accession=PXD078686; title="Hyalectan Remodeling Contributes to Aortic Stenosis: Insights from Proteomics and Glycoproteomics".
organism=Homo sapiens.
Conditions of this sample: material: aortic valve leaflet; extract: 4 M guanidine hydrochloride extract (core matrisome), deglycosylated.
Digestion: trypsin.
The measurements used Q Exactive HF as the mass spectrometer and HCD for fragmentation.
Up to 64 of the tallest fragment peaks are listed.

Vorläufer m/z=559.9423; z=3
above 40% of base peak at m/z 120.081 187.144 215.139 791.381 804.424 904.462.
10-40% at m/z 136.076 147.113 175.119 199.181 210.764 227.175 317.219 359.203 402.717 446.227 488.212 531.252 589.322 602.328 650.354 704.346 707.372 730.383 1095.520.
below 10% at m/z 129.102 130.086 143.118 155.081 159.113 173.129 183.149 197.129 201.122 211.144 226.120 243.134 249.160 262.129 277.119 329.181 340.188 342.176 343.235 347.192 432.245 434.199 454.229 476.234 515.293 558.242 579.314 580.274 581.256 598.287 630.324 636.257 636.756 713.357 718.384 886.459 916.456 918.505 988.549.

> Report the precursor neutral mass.
It is 1676.805 Da, since (m/z − 1.00728) × 3 gives that value.

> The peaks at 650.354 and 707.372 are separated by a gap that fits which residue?
Between the peaks lies a gap of 57.018, matching glycine (G), for which the residue mass is 57.021.

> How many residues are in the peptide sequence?
16 residues in total.

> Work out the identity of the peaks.
mz,ion
120.081,immonium F
129.102,y1-H2O
130.086,y1-NH3
147.113,y1
159.113,y3++
183.149,a2
211.144,b2
226.120,internal PGA
317.219,y3
340.188,b3
402.717,y8++
432.245,y4
454.229,b4
488.212,internal PGAFD
579.314,y5
580.274,b6-H2O
581.256,b6-NH3
598.287,b6
650.354,y6
707.372,y7
804.424,y8

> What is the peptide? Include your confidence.
PLENSGFEPGAFDGLK
Certainty: high, 99%
Could also be: none close

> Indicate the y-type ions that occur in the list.
y1, y3, y4, y5, y6, y7 and y8.